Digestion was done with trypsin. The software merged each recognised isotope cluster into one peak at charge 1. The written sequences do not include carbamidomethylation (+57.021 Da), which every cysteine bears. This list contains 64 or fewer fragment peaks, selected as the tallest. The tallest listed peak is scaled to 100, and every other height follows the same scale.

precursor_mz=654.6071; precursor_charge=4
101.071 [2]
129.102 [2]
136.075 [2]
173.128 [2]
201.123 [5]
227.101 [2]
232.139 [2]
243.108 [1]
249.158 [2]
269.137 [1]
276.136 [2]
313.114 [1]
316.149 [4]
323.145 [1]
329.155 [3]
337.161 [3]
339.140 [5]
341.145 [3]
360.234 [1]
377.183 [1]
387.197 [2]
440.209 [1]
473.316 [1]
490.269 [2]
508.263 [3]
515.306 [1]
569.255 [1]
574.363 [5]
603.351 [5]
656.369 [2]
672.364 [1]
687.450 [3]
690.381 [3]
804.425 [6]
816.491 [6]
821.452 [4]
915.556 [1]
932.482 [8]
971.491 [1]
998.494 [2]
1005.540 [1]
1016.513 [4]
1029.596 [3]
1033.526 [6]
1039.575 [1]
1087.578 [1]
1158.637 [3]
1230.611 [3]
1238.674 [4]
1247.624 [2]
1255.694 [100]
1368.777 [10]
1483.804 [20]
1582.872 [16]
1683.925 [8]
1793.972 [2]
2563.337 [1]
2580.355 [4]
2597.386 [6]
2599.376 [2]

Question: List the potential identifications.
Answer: M(+15.99)KTILSNQTVDIPENVEITLKGR
Assignment confidence: secure, 99%

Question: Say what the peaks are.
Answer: [(232.139, "y2+"), (360.234, "y3+"), (473.316, "y4+"), (574.363, "y5+"), (687.450, "y6+"), (816.491, "y7+"), (915.556, "y8+"), (1029.596, "y9+"), (515.306, "y9++"), (1158.637, "y10+"), (1255.694, "y11+"), (1368.777, "y12+"), (1483.804, "y13+"), (1582.872, "y14+"), (1683.925, "y15+"), (276.136, "b2+"), (377.183, "b3+"), (490.269, "b4+"), (603.351, "b5+"), (690.381, "b6+"), (804.425, "b7+"), (932.482, "b8+"), (1033.526, "b9+"), (1247.624, "b11+"), (1238.674, "y11-NH3+"), (1793.972, "y16-H2O+"), (508.263, "b9-H2O++"), (1005.540, "a9+"), (173.128, "internal LS-CO"), (201.123, "internal LS"), (227.101, "internal PE"), (243.108, "internal NQ"), (316.149, "internal TVD"), (341.145, "internal PEN"), (440.209, "internal PENV"), (569.255, "internal PENVE"), (101.071, "imm(Q)")]

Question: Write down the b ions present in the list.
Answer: b2, b3, b4, b5, b6, b7, b8, b9 and b11.

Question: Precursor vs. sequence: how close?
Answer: m/z calculated: 654.6073. Resulting error: -0.3 ppm.

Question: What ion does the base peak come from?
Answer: m/z 1255.694 = y11+; the last 11 residues (PENVEITLKGR), charge 1+.